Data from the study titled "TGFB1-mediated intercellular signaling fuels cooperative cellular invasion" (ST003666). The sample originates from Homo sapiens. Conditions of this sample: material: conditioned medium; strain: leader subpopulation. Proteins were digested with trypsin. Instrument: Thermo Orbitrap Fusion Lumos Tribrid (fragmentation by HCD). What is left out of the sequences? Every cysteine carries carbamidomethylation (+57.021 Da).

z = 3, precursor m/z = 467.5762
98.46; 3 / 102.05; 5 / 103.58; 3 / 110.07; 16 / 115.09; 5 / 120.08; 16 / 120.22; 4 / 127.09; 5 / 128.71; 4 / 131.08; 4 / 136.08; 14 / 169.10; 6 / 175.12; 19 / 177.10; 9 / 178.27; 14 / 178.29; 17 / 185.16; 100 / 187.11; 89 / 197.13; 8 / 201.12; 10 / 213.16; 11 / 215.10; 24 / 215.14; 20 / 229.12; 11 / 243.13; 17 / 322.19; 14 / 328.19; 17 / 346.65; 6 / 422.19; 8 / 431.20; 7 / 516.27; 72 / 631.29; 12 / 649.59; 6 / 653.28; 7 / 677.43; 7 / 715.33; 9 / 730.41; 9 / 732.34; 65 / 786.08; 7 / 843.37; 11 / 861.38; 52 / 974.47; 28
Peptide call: VIDVLETDGHFR (confident)
Formula: C62H97N17O20; Intensity explained: 81%; Protein match: Nucleobindin-1 (NUCB1, Q02818); Taxon: Homo sapiens; Residues whose order the peaks leave open: V1-I2, G9-H10
Peaks accounted for: imm E = 102.05; imm H = 110.07; imm F = 120.08; y1 = 175.12; a2 = 185.16; int(DV-CO) = 187.11; int(ID-CO) = 201.12; b2 = 213.16; int(DV) = 215.10; int(LE-CO) = 215.14; int(ID) = 229.12; int(LE) = 243.13; y2 = 322.19; b3 = 328.19; y7-H2O++ = 422.19; y7++ = 431.20; y4 = 516.27; y5 = 631.29; y6 = 732.34; y7-H2O = 843.37; y7 = 861.38; y8 = 974.47